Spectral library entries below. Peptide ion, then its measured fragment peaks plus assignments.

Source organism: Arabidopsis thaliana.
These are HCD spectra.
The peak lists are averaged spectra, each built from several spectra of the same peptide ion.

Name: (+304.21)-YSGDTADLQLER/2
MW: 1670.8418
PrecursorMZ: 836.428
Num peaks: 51
110.071 4
136.075 7 immonium Y
139.087 5
141.093 6
143.099 9
145.101 8
145.107 8
147.044 5
158.092 9 y1-NH3
159.104 4
161.110 7
175.118 72 y1
201.121 7
201.184 30
201.215 3
203.183 14
205.190 7
219.195 6
225.123 4 LE-H2O internal
242.149 24 LQ internal
243.134 7 LE internal
269.124 10
283.137 6
287.134 11 y2-NH3
288.118 15 DTA internal
304.160 10 y2
304.225 7
343.125 4
357.177 8 DLQ internal
361.798 4
400.218 11 y3-NH3
417.245 9 y3
440.276 13 a1
442.154 5
468.272 20 b1
510.264 4
528.268 4 y4-NH3
545.299 8 y4
547.199 8
555.302 5 b2
658.387 100 y5
660.285 5
727.353 14 b4
756.394 4 y6-NH3
773.409 11 y6
844.449 11 y7
945.497 35 y8
1014.460 20 b7
1204.581 9 y11
1367.651 10
1368.624 6
P(correct): 99%

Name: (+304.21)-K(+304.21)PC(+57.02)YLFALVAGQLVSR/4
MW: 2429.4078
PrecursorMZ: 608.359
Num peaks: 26
109.483 31
109.501 50
136.076 37 immonium Y
171.107 21
175.119 30 y1
186.087 26 GQ internal
201.184 32
203.182 27
219.196 26
257.124 24 AGQ internal
258.091 26 PC(+57.02) internal
369.256 100 b1++
421.151 23 PC(+57.02)Y internal
452.297 24
474.305 25 y4
497.800 45 b3++
565.333 60
579.331 74 b4++
621.874 24
635.873 80 b5++
659.380 57 y6
709.399 32 b6++
709.910 19 y13-H2O++
730.419 65 y7
737.508 39 b1
829.486 25 y8
P(correct): 99%

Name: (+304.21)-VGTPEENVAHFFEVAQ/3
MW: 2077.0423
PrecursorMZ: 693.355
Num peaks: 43
106.798 7
109.533 18
110.071 100 immonium H
130.049 77 y1-NH3
136.076 11
140.700 7
141.093 7
147.076 81 y1
175.117 13
183.710 8
183.774 8
201.087 16 y2-NH3
201.183 21
205.188 7
209.102 9 AH internal
211.143 10
218.113 29 y2
219.194 12
227.101 13 PE internal
250.152 8
257.140 10 HF-CO internal
267.147 7
285.135 11 HF internal
305.206 9 tag ion
356.163 7
360.225 22
360.325 9
376.278 8 a1
404.275 39 b1
461.297 12 b2
470.191 7 PEEN internal
517.359 10
544.333 10 b3-H2O
562.344 28 b3
669.851 12 b10++
743.885 6
881.442 8 b13++
881.928 13
917.476 11 b6
931.478 7
1031.520 24 b7
1130.591 9 b8
1201.630 21 b9
P(correct): 99%